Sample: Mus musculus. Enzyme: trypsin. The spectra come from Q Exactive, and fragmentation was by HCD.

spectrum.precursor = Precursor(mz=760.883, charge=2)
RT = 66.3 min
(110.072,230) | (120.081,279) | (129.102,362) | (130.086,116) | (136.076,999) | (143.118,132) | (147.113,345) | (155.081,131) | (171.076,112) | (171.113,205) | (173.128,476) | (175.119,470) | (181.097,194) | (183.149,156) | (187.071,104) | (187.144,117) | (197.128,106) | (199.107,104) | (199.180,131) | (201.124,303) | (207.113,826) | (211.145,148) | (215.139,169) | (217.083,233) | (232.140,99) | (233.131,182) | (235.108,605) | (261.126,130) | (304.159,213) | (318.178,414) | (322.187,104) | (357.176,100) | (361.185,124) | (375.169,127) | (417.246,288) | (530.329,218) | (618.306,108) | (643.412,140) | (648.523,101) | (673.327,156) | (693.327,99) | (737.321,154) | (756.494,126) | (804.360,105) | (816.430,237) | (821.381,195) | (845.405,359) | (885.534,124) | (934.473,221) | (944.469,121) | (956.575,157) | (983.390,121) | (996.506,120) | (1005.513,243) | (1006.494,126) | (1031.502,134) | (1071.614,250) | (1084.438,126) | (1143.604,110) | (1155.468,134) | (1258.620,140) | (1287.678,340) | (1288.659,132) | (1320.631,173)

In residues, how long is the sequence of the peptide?
It has 14 residues.

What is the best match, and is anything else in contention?
TVSDLALQNAFGER [90%]

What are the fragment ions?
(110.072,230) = none | (120.081,279) = immonium F | (129.102,362) = none | (130.086,116) = none | (136.076,999) = none | (143.118,132) = none | (147.113,345) = none | (155.081,131) = none | (171.076,112) = none | (171.113,205) = none | (173.128,476) = a2 | (175.119,470) = y1 | (181.097,194) = none | (183.149,156) = none | (187.071,104) = none | (187.144,117) = none | (197.128,106) = none | (199.107,104) = none | (199.180,131) = none | (201.124,303) = b2 | (207.113,826) = none | (211.145,148) = none | (215.139,169) = none | (217.083,233) = none | (232.140,99) = none | (233.131,182) = none | (235.108,605) = none | (261.126,130) = none | (304.159,213) = y2 | (318.178,414) = none | (322.187,104) = none | (357.176,100) = none | (361.185,124) = y3 | (375.169,127) = none | (417.246,288) = none | (530.329,218) = none | (618.306,108) = none | (643.412,140) = none | (648.523,101) = none | (673.327,156) = none | (693.327,99) = y6 | (737.321,154) = none | (756.494,126) = none | (804.360,105) = y7-NH3 | (816.430,237) = none | (821.381,195) = y7 | (845.405,359) = none | (885.534,124) = none | (934.473,221) = y8 | (944.469,121) = none | (956.575,157) = none | (983.390,121) = none | (996.506,120) = b10-NH3 | (1005.513,243) = y9 | (1006.494,126) = none | (1031.502,134) = none | (1071.614,250) = none | (1084.438,126) = none | (1143.604,110) = none | (1155.468,134) = none | (1258.620,140) = none | (1287.678,340) = none | (1288.659,132) = none | (1320.631,173) = y12

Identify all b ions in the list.
b2.